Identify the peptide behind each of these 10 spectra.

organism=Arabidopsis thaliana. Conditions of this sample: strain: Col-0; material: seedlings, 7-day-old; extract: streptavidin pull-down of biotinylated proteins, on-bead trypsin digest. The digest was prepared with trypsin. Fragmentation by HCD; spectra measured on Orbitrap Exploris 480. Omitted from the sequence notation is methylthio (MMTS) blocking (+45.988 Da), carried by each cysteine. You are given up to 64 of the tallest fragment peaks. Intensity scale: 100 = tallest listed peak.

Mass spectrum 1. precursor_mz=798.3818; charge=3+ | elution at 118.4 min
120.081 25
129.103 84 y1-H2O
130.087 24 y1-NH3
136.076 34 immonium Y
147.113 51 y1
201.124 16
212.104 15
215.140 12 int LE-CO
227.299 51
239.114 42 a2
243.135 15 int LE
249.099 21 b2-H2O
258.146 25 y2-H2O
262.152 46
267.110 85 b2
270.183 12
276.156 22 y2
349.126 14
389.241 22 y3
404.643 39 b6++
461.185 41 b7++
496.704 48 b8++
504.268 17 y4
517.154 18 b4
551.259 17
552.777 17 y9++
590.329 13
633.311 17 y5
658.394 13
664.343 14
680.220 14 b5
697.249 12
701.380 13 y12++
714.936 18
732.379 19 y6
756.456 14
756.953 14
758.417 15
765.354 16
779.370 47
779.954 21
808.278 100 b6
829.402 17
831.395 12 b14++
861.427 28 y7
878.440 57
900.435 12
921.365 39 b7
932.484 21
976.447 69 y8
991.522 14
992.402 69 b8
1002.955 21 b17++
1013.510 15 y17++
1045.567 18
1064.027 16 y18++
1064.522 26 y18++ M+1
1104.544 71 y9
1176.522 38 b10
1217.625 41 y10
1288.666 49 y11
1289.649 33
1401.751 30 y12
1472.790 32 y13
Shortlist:
1. HETCYQIALAIKDEVEDLEK	99%
PTMs: only the fixed ones | Formula: C103H165N25O36S2

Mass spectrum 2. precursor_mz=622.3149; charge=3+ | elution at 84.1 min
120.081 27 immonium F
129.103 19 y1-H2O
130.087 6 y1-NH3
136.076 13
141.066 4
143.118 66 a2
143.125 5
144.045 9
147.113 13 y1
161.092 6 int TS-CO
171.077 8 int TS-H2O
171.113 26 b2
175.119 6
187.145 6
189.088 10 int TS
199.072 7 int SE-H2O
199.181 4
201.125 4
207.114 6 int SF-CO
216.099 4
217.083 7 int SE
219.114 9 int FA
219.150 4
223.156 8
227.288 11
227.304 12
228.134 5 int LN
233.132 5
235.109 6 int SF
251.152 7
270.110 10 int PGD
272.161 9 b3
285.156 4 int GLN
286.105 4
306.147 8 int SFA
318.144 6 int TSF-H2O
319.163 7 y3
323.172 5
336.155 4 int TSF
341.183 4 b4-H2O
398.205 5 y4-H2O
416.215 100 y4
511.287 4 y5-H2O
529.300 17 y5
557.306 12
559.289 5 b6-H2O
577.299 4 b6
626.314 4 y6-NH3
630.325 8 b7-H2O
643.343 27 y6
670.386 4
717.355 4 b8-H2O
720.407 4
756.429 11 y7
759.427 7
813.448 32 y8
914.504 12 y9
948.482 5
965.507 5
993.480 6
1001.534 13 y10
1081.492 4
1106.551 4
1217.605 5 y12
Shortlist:
1. GLTSFAASESTGLNLPGDK	99%
PTMs: none | Formula: C80H129N21O30

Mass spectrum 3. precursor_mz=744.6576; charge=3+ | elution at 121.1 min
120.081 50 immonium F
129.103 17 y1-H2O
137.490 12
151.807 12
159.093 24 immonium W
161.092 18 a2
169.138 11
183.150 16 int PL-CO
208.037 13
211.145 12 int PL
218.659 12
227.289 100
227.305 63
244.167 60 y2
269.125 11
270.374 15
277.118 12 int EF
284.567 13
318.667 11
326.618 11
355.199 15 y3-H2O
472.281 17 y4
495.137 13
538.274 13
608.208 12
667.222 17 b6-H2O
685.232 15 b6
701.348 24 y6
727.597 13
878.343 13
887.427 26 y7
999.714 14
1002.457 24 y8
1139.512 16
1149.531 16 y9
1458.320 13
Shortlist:
1. TSEFCAPLTSFDWNDVEPK	90%
PTMs: only the fixed ones | Formula: C99H142N22O33S2

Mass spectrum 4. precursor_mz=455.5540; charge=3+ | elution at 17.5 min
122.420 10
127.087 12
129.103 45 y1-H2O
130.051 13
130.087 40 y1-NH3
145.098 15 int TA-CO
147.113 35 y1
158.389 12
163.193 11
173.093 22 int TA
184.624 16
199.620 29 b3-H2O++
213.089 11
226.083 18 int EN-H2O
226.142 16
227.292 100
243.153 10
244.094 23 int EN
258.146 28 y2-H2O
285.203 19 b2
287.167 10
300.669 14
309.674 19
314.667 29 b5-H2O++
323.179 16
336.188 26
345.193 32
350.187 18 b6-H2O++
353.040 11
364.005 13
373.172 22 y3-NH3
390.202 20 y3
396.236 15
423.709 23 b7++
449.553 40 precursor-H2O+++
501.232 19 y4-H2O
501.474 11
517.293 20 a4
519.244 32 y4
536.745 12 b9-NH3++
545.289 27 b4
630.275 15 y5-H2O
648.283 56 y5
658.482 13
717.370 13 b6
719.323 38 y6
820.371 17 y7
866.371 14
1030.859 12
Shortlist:
1. RKMETAEENEK	99%
PTMs: none | Formula: C54H93N17O22S

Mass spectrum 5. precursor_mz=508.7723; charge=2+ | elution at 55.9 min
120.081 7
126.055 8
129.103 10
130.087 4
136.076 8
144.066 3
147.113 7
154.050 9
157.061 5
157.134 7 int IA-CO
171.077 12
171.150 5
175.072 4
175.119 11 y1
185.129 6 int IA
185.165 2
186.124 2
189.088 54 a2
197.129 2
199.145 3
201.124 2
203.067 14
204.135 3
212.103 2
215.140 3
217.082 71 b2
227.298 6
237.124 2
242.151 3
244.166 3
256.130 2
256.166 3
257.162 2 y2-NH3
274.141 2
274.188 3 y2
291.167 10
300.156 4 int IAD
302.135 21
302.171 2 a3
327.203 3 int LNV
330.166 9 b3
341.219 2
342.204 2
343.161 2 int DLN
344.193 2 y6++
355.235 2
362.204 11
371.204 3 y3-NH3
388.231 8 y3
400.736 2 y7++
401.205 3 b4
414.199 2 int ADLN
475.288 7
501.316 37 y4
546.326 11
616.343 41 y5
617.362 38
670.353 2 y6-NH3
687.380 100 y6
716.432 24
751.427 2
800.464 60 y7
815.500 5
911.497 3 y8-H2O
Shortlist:
1. SEIADLNVR	99%
PTMs: none | Formula: C42H73N13O16

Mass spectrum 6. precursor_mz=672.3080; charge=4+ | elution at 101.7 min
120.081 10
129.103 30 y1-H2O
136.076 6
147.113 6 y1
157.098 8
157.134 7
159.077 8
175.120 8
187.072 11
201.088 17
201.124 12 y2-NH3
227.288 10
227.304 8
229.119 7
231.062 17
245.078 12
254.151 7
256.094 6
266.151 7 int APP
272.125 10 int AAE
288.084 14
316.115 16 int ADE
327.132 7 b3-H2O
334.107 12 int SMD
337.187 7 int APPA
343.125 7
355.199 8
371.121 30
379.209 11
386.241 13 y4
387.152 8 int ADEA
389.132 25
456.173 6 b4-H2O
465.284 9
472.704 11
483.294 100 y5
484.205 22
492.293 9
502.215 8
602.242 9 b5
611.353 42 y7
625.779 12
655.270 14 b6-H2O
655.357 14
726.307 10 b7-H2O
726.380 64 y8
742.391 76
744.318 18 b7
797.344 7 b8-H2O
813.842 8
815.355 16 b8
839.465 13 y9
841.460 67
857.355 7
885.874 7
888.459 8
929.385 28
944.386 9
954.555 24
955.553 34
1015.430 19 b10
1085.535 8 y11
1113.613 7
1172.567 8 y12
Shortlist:
1. ESQEQAAAEAIADEASMDIDGAPPAAK	99%
PTMs: none | Formula: C110H176N30O46S

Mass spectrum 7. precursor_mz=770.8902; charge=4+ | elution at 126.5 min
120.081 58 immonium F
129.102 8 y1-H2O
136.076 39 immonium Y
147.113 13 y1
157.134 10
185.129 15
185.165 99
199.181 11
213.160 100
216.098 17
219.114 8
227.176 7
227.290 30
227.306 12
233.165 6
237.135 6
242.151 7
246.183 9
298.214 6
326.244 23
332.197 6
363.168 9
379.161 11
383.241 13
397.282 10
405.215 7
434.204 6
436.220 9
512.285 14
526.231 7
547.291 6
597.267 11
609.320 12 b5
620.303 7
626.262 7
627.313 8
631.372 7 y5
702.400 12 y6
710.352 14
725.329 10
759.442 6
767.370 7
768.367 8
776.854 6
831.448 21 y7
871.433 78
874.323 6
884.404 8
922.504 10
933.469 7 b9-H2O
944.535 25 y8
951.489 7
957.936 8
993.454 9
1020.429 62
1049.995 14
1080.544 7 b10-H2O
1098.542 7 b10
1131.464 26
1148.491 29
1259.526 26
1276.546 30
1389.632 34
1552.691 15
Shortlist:
1. VMIHQPASSFYEAQTGEFILEAEELLK	90%
PTMs: none | Formula: C140H214N32O44S

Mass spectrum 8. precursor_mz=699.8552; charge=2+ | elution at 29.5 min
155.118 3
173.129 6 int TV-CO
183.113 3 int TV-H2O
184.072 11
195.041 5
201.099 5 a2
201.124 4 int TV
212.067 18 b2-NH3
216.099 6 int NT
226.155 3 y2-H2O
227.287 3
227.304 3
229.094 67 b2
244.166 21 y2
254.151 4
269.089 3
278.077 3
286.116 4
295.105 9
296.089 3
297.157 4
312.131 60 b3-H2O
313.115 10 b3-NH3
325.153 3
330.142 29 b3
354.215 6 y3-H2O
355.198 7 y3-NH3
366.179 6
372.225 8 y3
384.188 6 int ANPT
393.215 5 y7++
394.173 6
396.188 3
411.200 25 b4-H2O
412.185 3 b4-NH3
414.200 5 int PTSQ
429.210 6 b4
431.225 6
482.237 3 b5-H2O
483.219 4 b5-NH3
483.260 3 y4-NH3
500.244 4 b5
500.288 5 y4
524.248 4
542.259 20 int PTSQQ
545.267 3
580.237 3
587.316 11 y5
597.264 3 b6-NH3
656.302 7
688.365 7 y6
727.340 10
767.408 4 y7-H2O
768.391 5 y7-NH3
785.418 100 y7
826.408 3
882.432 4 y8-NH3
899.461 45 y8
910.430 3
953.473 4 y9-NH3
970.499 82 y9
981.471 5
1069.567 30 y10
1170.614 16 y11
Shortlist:
1. NNTVANPTSQQPK	99%
PTMs: none | Formula: C57H95N19O22

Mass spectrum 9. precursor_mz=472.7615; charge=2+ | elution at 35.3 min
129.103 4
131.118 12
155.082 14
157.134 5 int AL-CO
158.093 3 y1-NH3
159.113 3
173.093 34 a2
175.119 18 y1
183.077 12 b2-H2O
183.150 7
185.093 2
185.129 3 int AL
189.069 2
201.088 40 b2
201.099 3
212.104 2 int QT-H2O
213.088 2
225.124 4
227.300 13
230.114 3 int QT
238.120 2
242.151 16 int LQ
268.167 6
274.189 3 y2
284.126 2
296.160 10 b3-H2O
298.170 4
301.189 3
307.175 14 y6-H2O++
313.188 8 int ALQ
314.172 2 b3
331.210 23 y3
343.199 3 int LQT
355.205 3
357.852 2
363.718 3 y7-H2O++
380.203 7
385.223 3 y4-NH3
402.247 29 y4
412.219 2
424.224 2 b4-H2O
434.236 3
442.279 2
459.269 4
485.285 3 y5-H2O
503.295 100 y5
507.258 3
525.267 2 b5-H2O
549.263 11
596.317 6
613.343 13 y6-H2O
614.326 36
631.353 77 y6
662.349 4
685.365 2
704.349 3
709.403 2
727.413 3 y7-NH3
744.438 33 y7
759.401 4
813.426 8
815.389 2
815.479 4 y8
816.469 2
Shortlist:
1. EALQTAGVR	99%
PTMs: none | Formula: C39H69N13O14

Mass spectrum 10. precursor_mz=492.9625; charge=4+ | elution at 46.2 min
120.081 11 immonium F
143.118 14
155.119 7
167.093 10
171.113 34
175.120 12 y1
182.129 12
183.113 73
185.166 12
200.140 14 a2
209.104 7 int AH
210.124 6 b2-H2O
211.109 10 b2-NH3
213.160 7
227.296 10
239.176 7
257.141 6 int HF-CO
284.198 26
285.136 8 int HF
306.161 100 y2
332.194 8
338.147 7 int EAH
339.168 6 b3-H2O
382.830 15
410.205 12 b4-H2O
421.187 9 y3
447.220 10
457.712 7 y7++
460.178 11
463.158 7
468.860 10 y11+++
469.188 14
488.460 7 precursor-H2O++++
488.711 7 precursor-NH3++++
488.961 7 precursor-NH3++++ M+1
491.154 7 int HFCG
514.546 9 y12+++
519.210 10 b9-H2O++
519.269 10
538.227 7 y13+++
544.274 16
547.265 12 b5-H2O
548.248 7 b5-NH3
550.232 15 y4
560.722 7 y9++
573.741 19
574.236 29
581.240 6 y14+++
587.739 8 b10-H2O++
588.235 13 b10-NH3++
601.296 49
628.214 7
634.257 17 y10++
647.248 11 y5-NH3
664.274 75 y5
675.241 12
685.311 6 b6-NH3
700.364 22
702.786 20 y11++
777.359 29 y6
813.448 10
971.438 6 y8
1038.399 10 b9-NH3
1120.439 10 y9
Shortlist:
1. QVEAHHFCGHINEDMR	99%
PTMs: only the fixed ones | Formula: C81H121N27O25S3